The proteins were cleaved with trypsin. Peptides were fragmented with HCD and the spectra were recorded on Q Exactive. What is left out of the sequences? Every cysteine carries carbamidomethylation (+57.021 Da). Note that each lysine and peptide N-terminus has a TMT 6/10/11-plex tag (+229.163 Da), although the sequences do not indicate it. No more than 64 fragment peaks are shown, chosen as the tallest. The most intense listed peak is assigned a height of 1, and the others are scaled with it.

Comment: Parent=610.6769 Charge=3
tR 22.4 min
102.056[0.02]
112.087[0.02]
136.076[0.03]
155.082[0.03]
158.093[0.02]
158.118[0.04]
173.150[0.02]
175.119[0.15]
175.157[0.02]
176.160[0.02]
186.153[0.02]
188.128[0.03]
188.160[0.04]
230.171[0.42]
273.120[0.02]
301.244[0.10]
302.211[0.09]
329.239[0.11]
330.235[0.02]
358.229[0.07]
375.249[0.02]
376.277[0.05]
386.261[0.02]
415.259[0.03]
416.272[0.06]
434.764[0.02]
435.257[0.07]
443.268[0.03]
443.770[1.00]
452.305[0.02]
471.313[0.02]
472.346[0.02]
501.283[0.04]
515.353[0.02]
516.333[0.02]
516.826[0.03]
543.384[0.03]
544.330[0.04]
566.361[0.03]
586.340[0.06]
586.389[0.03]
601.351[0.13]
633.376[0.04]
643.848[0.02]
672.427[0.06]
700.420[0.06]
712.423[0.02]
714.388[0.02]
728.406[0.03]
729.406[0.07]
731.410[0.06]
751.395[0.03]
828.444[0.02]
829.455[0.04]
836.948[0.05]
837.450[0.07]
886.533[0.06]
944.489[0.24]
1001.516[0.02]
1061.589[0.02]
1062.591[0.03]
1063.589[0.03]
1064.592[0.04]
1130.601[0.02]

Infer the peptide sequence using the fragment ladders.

The precursor has m/z 610.6769 and charge 3+, which gives a neutral mass of 1829.009 Da.

y series | from C-terminus | start H2O + H+ (19.018):
y1 175.119: +156.101 = R
y 886.533: +711.414 = an unresolved gap
y 1130.601: +244.068 = tentatively D + E, order unknown
MH+ minus the last y ion: 699.42 = an unresolved gap

Beginning at a proton (1.007), read the b ions from the N-terminus:
b1 329.239: +328.232 = V with the terminal +229.16
b2 416.272: +87.033 = S
b3 544.330: +128.058 = Q
b4 601.351: +57.021 = G
b5 700.420: +99.069 = V
b6 829.455: +129.035 = E
b7 944.489: +115.034 = D
b8 1001.516: +57.027 = G

Across the two ladders, b 1001.516 to the complement of y 175.119: 654.39 = an unresolved gap

What the steps support is VSQGVEDG[gap 654.39]R; they leave the rest open.

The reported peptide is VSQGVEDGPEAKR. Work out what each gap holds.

The gap of 654.39 is PEAK[TMT6plex], calculated 654.390.
Total: 1829.005 Da calculated, 1829.009 Da from the precursor.

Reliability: 0.99
Fragment assignments: y1 = 175.12, y3(2+) = 302.21, y5(2+) = 415.26, y6 = 886.53, y6(2+) = 443.77, y7(2+) = 501.28, y8 = 1130.60, y10(2+) = 643.85, y12(2+) = 751.40, b1 = 329.24, b2 = 416.27, b3 = 544.33, b4 = 601.35, b5 = 700.42, b6 = 829.46, b7 = 944.49, b8 = 1001.52, y1-NH3 = 158.09, y2-NH3 = 515.35, y3-NH3 = 586.39, y6-H2O(2+) = 434.76, y6-NH3(2+) = 435.26, a1 = 301.24, a3 = 516.33, a5 = 672.43, GP internal = 155.08, SQG internal = 273.12, imm(E) = 102.06, imm(R-NH3) = 112.09, whole tag = 230.17